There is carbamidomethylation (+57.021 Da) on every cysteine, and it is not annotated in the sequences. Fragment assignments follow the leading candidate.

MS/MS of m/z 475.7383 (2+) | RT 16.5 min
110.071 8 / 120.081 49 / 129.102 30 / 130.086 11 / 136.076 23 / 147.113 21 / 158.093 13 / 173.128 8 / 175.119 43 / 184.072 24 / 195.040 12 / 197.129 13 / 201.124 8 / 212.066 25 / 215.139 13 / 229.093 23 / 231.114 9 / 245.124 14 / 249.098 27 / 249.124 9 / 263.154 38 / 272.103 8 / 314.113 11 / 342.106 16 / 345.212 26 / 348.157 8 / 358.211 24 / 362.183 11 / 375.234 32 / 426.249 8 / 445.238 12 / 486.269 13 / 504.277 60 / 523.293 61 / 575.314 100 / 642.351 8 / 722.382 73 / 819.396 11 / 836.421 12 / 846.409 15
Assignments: 575.314 = y5+; 722.382 = y6+; 504.277 = y4+; 120.081 = imm. F; 175.119 = y1+; 375.234 = y3+; 212.066 = b2-NH3+; 358.211 = y3-NH3+; 229.093 = b2+; 245.124 = y2-NH3+; 158.093 = y1-NH3+; 486.269 = y4-H2O+; 836.421 = y7+; 819.396 = y7-NH3+; 348.157 = int FAE; 173.128 = int IS-CO; 201.124 = int IS
Peptide call: NNFAEISR
Assignment confidence: firm, 99%
Chemical formula: C40H63N13O14; Calculated monoisotopic mass: 949.4617 Da; Precursor error: +0.3 ppm; Bond coverage: 6 of 7; Organism: Apis mellifera; Neutral mass: 949.462 Da

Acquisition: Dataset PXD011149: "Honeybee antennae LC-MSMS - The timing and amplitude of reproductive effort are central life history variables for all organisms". This sample is of Apis mellifera origin. Nurse bee antennae homogenized in liquid nitrogen, urea/thiourea/CHAPS lysis, trypsin digestion, high pH reversed-phase fractionation into 7 fractions; nano-LC-MS/MS on Q Exactive HF with EASY-nLC 1200; label-free quantification in PEAKS. Protein digestion was performed with trypsin.